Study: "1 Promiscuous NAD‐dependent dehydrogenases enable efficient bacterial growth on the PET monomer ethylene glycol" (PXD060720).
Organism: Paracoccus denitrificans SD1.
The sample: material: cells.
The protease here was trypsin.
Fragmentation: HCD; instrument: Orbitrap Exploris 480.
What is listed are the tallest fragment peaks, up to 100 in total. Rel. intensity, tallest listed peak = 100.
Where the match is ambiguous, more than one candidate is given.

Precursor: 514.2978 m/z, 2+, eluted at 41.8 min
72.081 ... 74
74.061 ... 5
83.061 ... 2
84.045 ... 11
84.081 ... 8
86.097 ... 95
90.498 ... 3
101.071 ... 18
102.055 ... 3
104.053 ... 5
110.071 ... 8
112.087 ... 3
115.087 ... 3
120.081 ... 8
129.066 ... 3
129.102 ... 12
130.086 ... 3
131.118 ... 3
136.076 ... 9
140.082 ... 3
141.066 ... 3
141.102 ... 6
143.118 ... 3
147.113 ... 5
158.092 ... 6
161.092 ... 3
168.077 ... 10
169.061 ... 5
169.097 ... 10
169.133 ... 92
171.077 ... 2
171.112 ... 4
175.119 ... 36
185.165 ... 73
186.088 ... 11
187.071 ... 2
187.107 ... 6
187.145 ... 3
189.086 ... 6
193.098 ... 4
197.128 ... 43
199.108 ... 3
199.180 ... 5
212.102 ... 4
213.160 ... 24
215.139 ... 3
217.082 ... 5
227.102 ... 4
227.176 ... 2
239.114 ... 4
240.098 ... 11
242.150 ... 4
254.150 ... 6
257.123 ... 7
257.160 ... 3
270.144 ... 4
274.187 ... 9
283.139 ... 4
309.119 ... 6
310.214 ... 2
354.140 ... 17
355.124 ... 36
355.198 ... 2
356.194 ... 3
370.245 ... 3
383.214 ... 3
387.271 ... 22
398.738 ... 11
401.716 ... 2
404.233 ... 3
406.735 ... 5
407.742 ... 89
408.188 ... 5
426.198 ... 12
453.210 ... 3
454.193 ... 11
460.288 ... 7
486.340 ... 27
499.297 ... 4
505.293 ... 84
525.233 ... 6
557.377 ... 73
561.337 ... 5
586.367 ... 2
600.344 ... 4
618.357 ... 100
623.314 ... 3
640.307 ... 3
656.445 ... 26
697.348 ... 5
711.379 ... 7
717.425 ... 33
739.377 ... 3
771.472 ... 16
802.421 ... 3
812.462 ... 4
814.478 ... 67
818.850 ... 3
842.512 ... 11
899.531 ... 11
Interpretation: QGADVAVLVR
Confidence: 99%
Alternative assignments: n/a
PTMs: none
Precursor mass error: -1.1 ppm
Matched intensity: 52%
Bond coverage: 9 of 9
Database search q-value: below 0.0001
Protein: DEAD/DEAH box helicase domain protein (Pden_1527, A1B283)
Protein positions: 239-248
Organism: Paracoccus denitrificans
Annotation: 175.119 = y1 | 274.187 = y2 | 387.271 = y3 | 486.340 = y4 | 557.377 = y5 | 656.445 = y6 | 771.472 = y7 | 842.512 = y8 | 899.531 = y9 | 186.088 = b2 | 257.123 = b3 | 257.160 = y2-17 | 370.245 = y3-17 | 168.077 = b2-18 | 169.061 = b2-17 | 239.114 = b3-18 | 240.098 = b3-17 | 354.140 = b4-18 | 355.124 = b4-17 | 453.210 = b5-18 | 454.193 = b5-17 | 525.233 = b6-17 | 623.314 = b7-18 | 101.071 = a1 | 158.092 = a2 | 505.293 = parent-18^2 | 129.066 = internal GA | 143.118 = internal VA-28 | 171.112 = internal VA | 185.165 = internal VL-28 | 187.071 = internal AD | 213.160 = internal VL | 72.081 = imm(V) | 84.045 = imm(Q-17) | 86.097 = imm(L/I) | 112.087 = imm(R-17)